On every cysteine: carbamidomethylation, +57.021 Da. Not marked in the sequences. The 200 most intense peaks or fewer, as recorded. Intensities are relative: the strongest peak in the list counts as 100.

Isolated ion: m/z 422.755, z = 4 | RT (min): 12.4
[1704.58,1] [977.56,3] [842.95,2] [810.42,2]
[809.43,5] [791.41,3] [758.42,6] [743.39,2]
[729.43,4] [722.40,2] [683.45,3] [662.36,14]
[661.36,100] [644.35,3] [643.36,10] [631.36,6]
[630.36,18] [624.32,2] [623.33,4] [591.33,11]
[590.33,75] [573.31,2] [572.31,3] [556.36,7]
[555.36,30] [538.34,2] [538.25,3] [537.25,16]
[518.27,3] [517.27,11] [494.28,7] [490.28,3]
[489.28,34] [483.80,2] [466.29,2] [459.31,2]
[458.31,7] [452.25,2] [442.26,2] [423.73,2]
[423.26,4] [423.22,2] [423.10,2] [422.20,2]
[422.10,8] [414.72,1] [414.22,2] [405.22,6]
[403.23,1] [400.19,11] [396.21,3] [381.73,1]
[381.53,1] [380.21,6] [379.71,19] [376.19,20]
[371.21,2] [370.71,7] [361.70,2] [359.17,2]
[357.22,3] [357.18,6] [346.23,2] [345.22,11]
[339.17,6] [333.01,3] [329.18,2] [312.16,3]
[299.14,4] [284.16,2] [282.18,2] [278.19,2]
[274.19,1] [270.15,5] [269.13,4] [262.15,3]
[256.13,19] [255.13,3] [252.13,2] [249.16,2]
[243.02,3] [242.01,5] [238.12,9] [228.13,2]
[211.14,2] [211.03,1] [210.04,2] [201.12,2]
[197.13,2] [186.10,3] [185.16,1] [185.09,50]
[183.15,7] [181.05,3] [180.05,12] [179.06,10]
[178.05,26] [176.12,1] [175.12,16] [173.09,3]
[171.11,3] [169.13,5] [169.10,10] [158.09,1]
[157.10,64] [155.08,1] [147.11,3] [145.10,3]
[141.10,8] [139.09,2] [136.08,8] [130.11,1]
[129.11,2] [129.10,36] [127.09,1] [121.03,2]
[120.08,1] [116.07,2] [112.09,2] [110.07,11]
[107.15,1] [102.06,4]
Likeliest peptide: RISHEVSPVKPIAVR, near certain, 99%
Modifications: none
Theoretical neutral mass: 1686.9893 Da
Intensity explained: 15%
Bonds covered: 11 of 14
Source protein: DISP complex protein LRCH3 (Lrch3, Q8BVU0)
Taxon: Mus musculus
Precursor neutral mass: 1686.991 Da
Peak assignments: y1 at 175.12, y2 at 274.19, y3 at 345.22, y4 at 458.31, y5 at 555.36, y5(2+) at 278.19, y6 at 683.45, y9(2+) at 483.80, b3 at 357.22, b4 at 494.28, b5 at 623.33, b5(2+) at 312.16, b6 at 722.40, b6(2+) at 361.70, b7 at 809.43, b7(2+) at 405.22, y1-NH3 at 158.09, y5-NH3 at 538.34, b2-NH3(2+) at 127.09, b7-H2O at 791.41, b7-H2O(2+) at 396.21, a1 at 129.11, imm E at 102.06, imm H at 110.07, imm R-NH3 at 112.09, y3 13C at 346.23, y4 13C at 459.31, y5 13C at 556.36, b7 13C at 810.42
Likely also present: RGADHVLNLDR [z=3] - b4 at 400.19, y3 at 403.23, y4 at 517.27, b5 at 537.25, y5 at 630.36, y6 at 729.43

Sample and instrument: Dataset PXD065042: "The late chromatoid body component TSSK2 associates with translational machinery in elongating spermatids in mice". The origin of the sample is Mus musculus. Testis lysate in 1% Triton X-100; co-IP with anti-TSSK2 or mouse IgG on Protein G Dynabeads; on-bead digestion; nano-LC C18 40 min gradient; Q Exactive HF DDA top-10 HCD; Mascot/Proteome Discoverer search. The sample: strain: C57BL/6; material: testis lysate; treatment: anti-TSSK2 immunoprecipitation; extract: co-immunoprecipitation on Protein G beads. Proteins were subjected to digestion with trypsin. Instrument: Q Exactive HF (fragmentation by HCD).